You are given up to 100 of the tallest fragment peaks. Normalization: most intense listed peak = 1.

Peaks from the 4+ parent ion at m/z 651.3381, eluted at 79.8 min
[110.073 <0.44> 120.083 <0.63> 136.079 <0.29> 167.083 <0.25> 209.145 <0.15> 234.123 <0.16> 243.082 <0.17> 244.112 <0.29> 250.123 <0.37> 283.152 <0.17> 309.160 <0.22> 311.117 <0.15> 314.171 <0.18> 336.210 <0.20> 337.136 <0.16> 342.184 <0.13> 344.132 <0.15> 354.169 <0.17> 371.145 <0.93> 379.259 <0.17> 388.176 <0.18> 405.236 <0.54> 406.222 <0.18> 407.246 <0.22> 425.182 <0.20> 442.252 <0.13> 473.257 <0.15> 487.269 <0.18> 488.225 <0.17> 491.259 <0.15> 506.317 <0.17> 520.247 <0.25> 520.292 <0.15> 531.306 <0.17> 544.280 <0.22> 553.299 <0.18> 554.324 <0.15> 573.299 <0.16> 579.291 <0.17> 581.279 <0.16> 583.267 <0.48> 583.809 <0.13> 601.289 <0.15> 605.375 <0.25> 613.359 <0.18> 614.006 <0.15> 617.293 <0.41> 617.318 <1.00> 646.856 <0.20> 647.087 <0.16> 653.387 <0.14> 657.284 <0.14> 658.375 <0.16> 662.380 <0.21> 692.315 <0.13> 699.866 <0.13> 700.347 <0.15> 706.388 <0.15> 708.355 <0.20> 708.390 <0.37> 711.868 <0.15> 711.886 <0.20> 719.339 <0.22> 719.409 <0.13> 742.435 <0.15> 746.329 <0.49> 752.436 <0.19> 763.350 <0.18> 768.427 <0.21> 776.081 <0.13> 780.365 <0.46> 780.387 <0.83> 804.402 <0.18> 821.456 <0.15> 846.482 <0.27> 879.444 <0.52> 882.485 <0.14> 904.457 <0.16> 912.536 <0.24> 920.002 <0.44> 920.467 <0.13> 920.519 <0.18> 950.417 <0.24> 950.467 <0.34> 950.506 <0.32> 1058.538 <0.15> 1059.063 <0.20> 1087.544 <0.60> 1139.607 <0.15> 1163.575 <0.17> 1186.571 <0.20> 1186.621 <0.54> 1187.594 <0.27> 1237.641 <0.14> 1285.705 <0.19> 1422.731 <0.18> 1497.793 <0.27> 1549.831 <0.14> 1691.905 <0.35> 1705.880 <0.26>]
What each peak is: 405.236 = y3 +MVR, 520.247 = y4 +D, 617.318 = y5 +P, 309.160 = y5++, 780.365 = y6 +Y, 879.444 = y7 +V, 950.467 = y8 +A, 1087.544 = y9 +H, 544.280 = y9++, 1186.621 = y10 +V, 1285.705 = y11 +V, 1422.731 = y12 +H, 711.868 = y12++, 768.427 = y13++ +L, 1691.905 = y15 +GV, 920.002 = y16++ +F, 1058.538 = y18++ +NY, 1237.641 = y21++ +MQV, 601.289 = b5, 763.350 = y6-NH3, 243.082 = b2-NH3, 371.145 = b3-NH3, 583.267 = b5-H2O, 746.329 = b6-H2O, 950.417 = b8-H2O, 1163.575 = b10-NH3, 699.866 = b12-H2O++, 700.347 = b12-NH3++, 1497.793 = b13-H2O, 1705.880 = b15-H2O, 647.087 = precursor-NH3++++, 344.132 = internal-PDM, 407.246 = internal-GVLH, 425.182 = internal-NYF, 110.073 = H immonium, 120.083 = F immonium, 136.079 = Y immonium
Likeliest peptide: QMQVNYFGVLHVVHAVYPDMVR
Conf.: 99%
Also possible: nothing close
Chemical formula: C119H180N32O30S2
Theoretical neutral mass: 2601.2985 Da
Precursor error: +9.5 ppm
Explained intensity: 50%
Bond coverage: 16 of 21
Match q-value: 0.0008
Neutral mass: 2601.323 Da

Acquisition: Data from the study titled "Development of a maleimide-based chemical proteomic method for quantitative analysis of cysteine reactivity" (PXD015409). Species: Chlamydomonas reinhardtii. Conditions of this sample: strain: CC-2895 6145c mt-; genotype: wild type; material: cells; medium: Tris-acetate-phosphate (TAP); time: mid-log phase; treatment: N-propargylmaleimide labelling. Enzyme: trypsin. MS/MS acquired on TripleTOF 5600.